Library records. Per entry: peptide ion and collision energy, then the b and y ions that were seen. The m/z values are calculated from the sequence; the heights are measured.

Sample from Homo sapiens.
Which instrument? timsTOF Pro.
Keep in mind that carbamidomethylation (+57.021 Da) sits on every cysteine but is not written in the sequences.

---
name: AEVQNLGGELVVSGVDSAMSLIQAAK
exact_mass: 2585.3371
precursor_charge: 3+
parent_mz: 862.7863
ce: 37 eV
mz: [289.19,417.25,428.21,530.33,542.26,643.41,655.34,712.36,730.45,769.38,788.42,861.49,898.43,932.52,966.51,1011.51,1019.56,1134.58]
I: [69,100,57,77,40,94,54,39,41,23,35,72,81,39,54,50,7,64]
label: ["y3","y4","b4","y5","b5","y6","b6","b7","y7","b8","y16++","y8","b9","y9","y20++","b10","y10","y11"]

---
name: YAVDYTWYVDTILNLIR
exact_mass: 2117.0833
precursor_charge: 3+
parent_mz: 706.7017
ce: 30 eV
mz: [515.33,612.27,628.41,741.50,942.50,957.57]
I: [100,25,39,82,84,53]
label: ["y4","b5","y5","y6","y15++","y8"]

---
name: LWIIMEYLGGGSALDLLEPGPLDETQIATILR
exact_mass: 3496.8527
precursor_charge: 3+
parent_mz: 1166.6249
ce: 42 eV
mz: [288.20,300.17,413.25,502.33,526.34,573.37,685.39,762.43,786.42,826.95,915.56,940.03,949.49,1044.60,1062.57,1119.59,1133.12,1161.63,1218.65,1233.63,1391.70]
I: [95,84,37,34,43,58,68,57,31,100,73,50,12,37,39,36,47,59,50,24,14]
label: ["y2","b2","b3","y4","b4","y5","y12++","y14++","b6","y15++","y8","y17++","b7","y9","b8","b9","y21++","y22++","y24++","b11","b13"]

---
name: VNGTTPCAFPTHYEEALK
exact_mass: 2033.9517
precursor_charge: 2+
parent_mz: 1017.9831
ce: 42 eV
mz: [460.28,752.38,801.36,1087.54,1305.65,1562.73]
I: [92,29,100,52,45,71]
label: ["y4","y6","b8","y9","y11","y13"]

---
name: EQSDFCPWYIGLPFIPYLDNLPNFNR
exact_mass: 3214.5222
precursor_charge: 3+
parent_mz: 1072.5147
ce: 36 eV
mz: [607.24,647.33,681.84,767.27,860.45,874.45,989.48,1002.04,1050.40,1225.14,1326.55,1362.68]
I: [28,41,100,99,30,35,6,75,53,31,24,33]
label: ["b5","y5","y11++","b6","y14++","y7","y8","y17++","b8","y20++","b10","y11"]